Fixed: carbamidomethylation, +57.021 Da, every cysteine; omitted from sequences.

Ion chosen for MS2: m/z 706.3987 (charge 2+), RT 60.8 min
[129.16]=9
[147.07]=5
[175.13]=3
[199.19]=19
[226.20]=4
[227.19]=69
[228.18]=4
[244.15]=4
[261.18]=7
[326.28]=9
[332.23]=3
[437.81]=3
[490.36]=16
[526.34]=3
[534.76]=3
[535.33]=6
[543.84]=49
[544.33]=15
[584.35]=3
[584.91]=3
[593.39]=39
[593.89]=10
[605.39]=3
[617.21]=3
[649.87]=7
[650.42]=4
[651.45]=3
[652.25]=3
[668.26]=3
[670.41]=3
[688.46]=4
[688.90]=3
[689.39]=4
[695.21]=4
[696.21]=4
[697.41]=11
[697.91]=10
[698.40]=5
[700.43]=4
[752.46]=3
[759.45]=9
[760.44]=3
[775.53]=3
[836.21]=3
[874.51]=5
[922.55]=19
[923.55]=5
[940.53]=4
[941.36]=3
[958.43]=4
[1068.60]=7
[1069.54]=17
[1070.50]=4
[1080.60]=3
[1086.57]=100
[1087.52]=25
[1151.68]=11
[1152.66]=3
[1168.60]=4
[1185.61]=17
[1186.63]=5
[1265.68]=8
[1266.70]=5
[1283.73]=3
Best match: LLVPDRIN[Deamidated]GTANK, 0.99
Modified residues: deamidation on N8; Chemical formula: C61H106N18O20; Precursor mass error: -0.2 ppm; Cleavages seen: 9 of 12; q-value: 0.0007; From protein: Isoform 3 of CUGBP Elav-like family member 2 (CELF2, O95319-3); Residues: 7-19; Species: Homo sapiens; Measured neutral mass: 1410.783 Da
Peak assignments: 129.16 (y1-H2O) | 147.07 (y1) | 199.19 (a2) | 227.19 (b2) | 244.15 (y2-NH3) | 261.18 (y2) | 326.28 (b3) | 332.23 (y3) | 437.81 (y8²⁺) | 490.36 (y5) | 543.84 (y10²⁺) | 593.39 (y11²⁺) | 605.39 (y6) | 649.87 (y12²⁺) | 697.41 (p-H2O²⁺) | 700.43 (y7-H2O) | 874.51 (y8) | 922.55 (b8) | 923.55 (b8 13C) | 1068.60 (y10-H2O) | 1069.54 (y10-NH3) | 1070.50 (y10-NH3 13C) | 1080.60 (b10) | 1086.57 (y10) | 1087.52 (y10 13C) | 1151.68 (b11) | 1152.66 (b11 13C) | 1168.60 (y11-NH3) | 1185.61 (y11) | 1186.63 (y11 13C) | 1265.68 (b12) | 1266.70 (b12 13C)

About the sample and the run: The sample material stems from Homo sapiens. Proteins were subjected to digestion with trypsin. Note that the data were acquired on Orbitrap Fusion Lumos with HCD fragmentation. The fragment scans are low resolution (about ±0.5 m/z).